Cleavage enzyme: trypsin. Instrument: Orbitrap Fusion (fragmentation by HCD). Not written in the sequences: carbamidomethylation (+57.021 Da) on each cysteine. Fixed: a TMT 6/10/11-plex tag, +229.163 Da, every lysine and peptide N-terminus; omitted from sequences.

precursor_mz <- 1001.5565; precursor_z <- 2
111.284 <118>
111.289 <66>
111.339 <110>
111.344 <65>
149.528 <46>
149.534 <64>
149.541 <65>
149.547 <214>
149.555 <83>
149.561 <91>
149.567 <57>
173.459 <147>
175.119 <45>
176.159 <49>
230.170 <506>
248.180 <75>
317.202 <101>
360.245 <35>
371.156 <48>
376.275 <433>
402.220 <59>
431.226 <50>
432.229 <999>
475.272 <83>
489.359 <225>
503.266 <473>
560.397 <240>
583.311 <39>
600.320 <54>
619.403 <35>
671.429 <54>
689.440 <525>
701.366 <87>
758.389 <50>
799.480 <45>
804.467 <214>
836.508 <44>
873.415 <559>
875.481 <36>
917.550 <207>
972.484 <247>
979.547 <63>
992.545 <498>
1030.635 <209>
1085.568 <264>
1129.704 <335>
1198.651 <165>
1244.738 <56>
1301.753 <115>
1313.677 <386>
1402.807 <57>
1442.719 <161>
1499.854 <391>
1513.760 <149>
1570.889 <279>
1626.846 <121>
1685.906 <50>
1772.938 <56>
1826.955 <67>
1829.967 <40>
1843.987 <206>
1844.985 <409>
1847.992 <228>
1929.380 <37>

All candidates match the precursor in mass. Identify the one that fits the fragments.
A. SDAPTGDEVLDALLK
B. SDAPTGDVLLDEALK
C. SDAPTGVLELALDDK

Option B: SDAPTGDVLLDEALK. Matched b and y fragment ions: 18 for A, 28 for B and 14 for C.

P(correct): 99%
Marked peaks:
- cleaved tag, 230.170
- b1, 317.202
- int PTGD, 371.156
- y1, 376.275
- b2, 432.229
- a3, 475.272
- y2, 489.359
- b3, 503.266
- y3, 560.397
- int PTGDVL, 583.311
- b4, 600.320
- y4-18, 671.429
- y4, 689.440
- b5, 701.366
- b6, 758.389
- y5, 804.467
- b7, 873.415
- y6, 917.550
- b8, 972.484
- parent-18^2, 992.545
- y7, 1030.635
- b9, 1085.568
- y8, 1129.704
- b10, 1198.651
- y9, 1244.738
- y10, 1301.753
- b11, 1313.677
- y11, 1402.807
- b12, 1442.719
- y12, 1499.854
- b13, 1513.760
- y13, 1570.889
- b14, 1626.846
- y14, 1685.906